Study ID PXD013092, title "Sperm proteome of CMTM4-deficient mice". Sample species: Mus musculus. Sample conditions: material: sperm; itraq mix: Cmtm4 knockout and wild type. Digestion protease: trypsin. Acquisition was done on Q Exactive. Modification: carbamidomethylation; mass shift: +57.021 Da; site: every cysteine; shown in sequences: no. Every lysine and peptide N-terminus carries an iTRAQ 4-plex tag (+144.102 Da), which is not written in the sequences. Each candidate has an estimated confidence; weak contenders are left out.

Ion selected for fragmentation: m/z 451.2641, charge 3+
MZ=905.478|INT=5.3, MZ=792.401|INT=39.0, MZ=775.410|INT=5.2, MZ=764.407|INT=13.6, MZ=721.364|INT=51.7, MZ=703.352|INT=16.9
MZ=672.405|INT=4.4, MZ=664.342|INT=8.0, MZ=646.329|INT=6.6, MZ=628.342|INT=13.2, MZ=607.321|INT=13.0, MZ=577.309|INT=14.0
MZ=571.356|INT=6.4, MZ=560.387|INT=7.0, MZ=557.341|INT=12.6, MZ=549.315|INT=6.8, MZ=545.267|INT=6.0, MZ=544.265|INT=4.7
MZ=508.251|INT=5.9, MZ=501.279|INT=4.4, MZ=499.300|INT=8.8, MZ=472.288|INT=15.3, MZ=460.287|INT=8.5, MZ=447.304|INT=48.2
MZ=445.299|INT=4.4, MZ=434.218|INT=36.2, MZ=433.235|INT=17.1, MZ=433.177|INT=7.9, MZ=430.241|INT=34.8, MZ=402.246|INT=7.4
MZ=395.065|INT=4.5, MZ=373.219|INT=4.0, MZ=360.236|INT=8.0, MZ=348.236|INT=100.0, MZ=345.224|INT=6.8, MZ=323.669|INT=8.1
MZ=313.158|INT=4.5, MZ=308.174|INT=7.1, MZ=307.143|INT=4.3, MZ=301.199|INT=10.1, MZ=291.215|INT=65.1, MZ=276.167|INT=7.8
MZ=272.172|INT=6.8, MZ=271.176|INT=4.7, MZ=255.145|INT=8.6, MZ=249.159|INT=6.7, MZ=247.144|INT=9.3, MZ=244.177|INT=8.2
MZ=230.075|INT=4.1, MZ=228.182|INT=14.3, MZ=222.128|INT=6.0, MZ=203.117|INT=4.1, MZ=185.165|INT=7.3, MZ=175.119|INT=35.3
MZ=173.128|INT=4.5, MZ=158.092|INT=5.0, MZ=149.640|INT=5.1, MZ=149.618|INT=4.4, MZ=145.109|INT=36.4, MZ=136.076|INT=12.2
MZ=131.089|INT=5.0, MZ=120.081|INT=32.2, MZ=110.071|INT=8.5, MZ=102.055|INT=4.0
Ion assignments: {"291.215": "y1", "348.236": "y2", "447.304": "y3", "560.387": "y4", "244.177": "b1", "301.199": "b2", "430.241": "b3", "577.309": "b4", "664.342": "b5", "721.364": "b6", "792.401": "b7", "905.478": "b8", "646.329": "b5-H2O", "703.352": "b6-H2O", "402.246": "a3", "549.315": "a4", "764.407": "a7", "102.055": "immonium E", "120.081": "immonium F", "145.109": "tag ion"}
Candidate: VGEFSGALVGK
Confidence: secure, 99%
Molecular formula: C56[13C]6H102N14[15N]2O17
Calculated mass: 1350.7751 Da
Error: -3.4 ppm
Explained intensity: 57%
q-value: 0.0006
Protein match: Thioredoxin domain-containing protein 2 (Txndc2, Q6P902)
Location: 496-506
Species: Mus musculus
Measured neutral mass: 1350.770 Da
Residues whose order the peaks leave open: none